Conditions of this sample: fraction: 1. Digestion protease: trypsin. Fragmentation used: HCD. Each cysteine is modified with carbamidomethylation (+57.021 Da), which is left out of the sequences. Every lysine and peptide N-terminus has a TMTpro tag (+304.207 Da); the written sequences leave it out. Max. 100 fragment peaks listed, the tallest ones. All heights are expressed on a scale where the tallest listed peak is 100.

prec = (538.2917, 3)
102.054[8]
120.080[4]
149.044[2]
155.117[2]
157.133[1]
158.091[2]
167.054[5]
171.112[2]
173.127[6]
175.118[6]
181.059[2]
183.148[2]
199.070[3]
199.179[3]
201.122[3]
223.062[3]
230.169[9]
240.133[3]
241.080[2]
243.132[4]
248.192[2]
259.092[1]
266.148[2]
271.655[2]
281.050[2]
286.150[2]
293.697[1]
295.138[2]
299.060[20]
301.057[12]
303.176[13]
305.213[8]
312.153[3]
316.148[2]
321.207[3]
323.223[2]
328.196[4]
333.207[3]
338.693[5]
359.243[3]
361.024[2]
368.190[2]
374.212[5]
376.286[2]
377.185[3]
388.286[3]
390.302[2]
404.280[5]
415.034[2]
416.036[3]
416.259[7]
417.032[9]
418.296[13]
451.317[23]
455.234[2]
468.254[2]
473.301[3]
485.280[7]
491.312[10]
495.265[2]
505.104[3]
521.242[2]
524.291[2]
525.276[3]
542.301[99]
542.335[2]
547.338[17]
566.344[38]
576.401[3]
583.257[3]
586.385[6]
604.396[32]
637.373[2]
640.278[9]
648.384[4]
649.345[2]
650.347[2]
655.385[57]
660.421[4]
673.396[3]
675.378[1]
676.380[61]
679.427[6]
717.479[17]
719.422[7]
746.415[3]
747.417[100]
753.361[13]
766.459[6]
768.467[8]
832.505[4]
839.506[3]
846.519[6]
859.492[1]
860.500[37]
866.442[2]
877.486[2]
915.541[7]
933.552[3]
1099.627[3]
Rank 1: LEEAILGS[Phospho]IGAR
Probability correct: 0.99
PTMs: phosphorylation on S8
Calculated mass: 1611.8558 Da
Share of listed intensity explained: 60%
Cleavages seen: 10 of 11
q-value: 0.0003
Observed mass: 1611.853 Da
Order not shown by the fragments: G10-A11
Fragment ions: imm. E (102.054); y_1-NH3 (158.091); internal LG (171.112); y_1 (175.118); internal EE-H2O (241.080); internal EE (259.092); y_6-H3PO4(2+) (271.655); y_3-NH3 (286.150); y_3 (303.176); whole tag (305.213); y_7-H3PO4(2+) (328.196); y_7(2+) (377.185); a_1 (390.302); y_4 (416.259); b_1 (418.296); y_5-H3PO4 (485.280); y_6-H3PO4 (542.301); b_2 (547.338); y_5 (583.257); y_6 (640.278); a_3 (648.384); y_7-H3PO4 (655.385); b_3 (676.380); a_4 (719.422); b_4 (747.417); y_7 (753.361); y_8-H3PO4 (768.467); a_5 (832.505); y_9-H3PO4 (839.506); b_5 (860.500); y_8 (866.442); b_8-H3PO4 (1099.627)